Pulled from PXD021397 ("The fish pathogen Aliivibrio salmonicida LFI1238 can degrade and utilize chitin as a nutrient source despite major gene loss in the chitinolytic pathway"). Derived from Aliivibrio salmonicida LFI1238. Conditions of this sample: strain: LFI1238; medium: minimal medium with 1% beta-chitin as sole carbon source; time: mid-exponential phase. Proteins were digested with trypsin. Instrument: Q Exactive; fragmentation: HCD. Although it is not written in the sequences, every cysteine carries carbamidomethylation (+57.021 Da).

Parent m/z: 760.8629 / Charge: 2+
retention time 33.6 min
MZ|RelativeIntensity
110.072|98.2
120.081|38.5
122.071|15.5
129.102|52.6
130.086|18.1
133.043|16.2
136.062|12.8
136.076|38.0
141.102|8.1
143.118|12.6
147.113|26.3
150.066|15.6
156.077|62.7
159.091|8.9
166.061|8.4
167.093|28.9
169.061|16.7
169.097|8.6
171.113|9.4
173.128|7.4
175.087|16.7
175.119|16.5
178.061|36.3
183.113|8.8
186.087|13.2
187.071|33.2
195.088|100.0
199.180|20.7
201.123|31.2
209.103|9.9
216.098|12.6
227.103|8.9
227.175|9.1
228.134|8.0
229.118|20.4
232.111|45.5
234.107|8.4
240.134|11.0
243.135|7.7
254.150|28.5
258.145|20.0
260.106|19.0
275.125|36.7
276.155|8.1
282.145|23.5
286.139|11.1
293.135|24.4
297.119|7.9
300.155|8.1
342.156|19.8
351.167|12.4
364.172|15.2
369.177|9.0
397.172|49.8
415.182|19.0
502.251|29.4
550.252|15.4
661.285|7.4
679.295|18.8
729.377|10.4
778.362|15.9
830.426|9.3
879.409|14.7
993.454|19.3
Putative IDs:
1) EGIDLNTVEWAHH [99%]
Elemental formula: C67H97N19O22 | Explained intensity: 36% | Cleavages seen: 11 of 12 | Protein: Cysteine desulfurase IscS (iscS, B6EGX5) | Protein's organism: Aliivibrio salmonicida | Neutral mass: 1519.711 Da | Residues whose order the peaks leave open: E1-G2
Marked peaks:
m/z 110.072: immonium H
m/z 156.077: y1
m/z 397.172: b4-H2O
m/z 275.125: y2-H2O
m/z 187.071: b2
m/z 293.135: y2
m/z 282.145: b3-H2O
m/z 993.454: y8
m/z 415.182: b4
m/z 679.295: y5
m/z 169.061: b2-H2O
m/z 778.362: y6
m/z 550.252: y4
m/z 364.172: y3
m/z 879.409: y7
m/z 286.139: internal GID
m/z 159.091: immonium W
m/z 300.155: b3
m/z 661.285: y5-H2O